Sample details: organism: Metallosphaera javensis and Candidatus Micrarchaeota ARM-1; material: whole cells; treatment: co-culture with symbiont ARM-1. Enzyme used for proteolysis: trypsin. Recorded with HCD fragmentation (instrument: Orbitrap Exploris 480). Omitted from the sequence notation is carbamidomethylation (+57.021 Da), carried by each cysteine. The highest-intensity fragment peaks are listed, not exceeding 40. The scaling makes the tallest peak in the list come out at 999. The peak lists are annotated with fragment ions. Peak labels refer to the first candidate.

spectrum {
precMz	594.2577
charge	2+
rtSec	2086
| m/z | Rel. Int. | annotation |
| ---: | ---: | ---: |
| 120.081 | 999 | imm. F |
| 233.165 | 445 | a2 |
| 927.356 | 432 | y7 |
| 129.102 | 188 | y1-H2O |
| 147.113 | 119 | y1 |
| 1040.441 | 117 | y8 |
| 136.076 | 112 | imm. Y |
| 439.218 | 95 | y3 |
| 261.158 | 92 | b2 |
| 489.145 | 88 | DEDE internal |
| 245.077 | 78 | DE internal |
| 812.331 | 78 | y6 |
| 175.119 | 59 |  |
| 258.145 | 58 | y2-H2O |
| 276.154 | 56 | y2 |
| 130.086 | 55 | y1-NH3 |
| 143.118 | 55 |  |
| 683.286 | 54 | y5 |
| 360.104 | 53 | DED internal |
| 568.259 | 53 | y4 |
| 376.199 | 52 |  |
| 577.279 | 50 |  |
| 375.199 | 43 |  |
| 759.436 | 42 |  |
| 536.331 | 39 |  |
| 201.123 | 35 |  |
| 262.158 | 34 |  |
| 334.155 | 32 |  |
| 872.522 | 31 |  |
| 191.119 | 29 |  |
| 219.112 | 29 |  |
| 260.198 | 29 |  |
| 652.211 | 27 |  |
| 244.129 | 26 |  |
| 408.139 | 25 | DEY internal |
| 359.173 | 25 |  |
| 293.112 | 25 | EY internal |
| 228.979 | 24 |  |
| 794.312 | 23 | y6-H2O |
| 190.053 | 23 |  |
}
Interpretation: FLDEDEYEK - 0.99
PTMs: none
Chemical formula: C53H74N10O21
Calculated mass: 1186.5030 Da
Error: -1.8 ppm
Intensity explained: 83%
Bond coverage: 8 of 8
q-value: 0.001
Observed mass: 1186.501 Da
Order not fixed by the main ion series: none